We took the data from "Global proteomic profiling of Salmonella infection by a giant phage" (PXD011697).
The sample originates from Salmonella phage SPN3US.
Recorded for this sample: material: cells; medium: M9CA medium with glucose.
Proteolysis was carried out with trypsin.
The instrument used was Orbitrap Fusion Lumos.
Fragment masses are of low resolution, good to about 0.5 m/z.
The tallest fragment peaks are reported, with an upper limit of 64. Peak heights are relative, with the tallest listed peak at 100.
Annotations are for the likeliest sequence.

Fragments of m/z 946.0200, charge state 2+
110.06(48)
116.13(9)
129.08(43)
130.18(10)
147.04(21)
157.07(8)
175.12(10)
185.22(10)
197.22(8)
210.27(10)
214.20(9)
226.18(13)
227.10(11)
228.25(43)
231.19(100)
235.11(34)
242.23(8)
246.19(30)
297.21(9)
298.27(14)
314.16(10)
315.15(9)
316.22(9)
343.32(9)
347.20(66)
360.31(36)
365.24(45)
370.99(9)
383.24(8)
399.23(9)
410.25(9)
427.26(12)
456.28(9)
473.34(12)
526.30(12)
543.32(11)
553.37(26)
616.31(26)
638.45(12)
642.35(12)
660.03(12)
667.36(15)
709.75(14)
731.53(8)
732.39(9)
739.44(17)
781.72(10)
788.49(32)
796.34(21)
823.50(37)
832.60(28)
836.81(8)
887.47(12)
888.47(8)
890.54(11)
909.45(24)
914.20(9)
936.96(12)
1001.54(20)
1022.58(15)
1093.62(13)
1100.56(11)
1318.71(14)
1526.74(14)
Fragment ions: 347.20 [b3-H2O]; 110.06 [H immonium]; 365.24 [b3]; 129.08 [y1-H2O]; 228.25 [b2]; 823.50 [b15(2+) or y15-H2O(2+)]; 360.31 [y3]; 788.49 [y7]; 246.19 [y2]; 832.60 [y15(2+)]; 616.31 [y5]; 147.04 [y1]; 1001.54 [y9]; 1526.74 [y14]; 473.34 [y4]; 887.47 [y8]; 638.45 [b12(2+)]; 936.96 [parent-H2O(2+)]; 890.54 [b8]; 1100.56 [y10]; 210.27 [b2-H2O]; 456.28 [y4-NH3]; 731.53 [y6]; 888.47 [y8 isotope]
Sequences that fit:
1. VKHPSEIVNVGDE[Methyl]INVK 0.90
Modifications: methylation on E13 | Formula: C83H139N23O27 | Precursor mass error: +2.3 ppm | Matched intensity: 51% | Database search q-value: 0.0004 | Residues the ladder does not order: V1-K2, P4-I7